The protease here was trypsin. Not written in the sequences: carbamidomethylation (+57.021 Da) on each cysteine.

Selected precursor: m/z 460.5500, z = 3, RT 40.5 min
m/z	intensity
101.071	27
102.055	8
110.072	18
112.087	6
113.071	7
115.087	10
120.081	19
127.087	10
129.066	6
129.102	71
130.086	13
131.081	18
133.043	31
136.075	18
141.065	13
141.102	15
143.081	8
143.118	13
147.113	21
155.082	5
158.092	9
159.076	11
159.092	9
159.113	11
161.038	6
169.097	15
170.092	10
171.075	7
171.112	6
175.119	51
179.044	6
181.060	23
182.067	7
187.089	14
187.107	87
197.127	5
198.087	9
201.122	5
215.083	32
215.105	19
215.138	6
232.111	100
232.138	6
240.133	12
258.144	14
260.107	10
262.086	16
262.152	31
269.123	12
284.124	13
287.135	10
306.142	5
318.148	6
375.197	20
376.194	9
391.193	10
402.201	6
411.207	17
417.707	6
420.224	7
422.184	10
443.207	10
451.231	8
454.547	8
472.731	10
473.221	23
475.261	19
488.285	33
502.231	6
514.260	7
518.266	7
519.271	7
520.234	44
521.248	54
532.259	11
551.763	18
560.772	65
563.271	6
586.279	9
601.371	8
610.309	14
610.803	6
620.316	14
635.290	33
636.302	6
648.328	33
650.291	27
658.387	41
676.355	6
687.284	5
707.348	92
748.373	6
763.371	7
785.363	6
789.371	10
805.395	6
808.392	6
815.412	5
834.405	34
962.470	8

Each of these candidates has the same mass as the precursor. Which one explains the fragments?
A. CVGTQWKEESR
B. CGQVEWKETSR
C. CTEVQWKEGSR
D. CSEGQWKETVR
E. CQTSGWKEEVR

A, i.e. CVGTQWKEESR.

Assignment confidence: 99%
Peak identities: {"175.119": "y1", "262.152": "y2", "391.193": "y3", "520.234": "y4", "648.328": "y5", "834.405": "y6", "417.707": "y6++", "962.470": "y7", "532.259": "y8++", "560.772": "y9++", "610.309": "y10++", "260.107": "b2", "158.092": "y1-NH3", "502.231": "y4-H2O", "472.731": "y7-H2O++", "473.221": "y7-NH3++", "551.763": "y9-H2O++", "133.043": "a1", "232.111": "a2", "454.547": "precursor-H2O+++", "240.133": "internal-VGT-H2O", "258.144": "internal-VGT", "269.123": "internal-GTQ-H2O", "287.135": "internal-GTQ", "101.071": "imm(Q)", "102.055": "imm(E)", "112.087": "imm(R-NH3)", "159.092": "imm(W)"}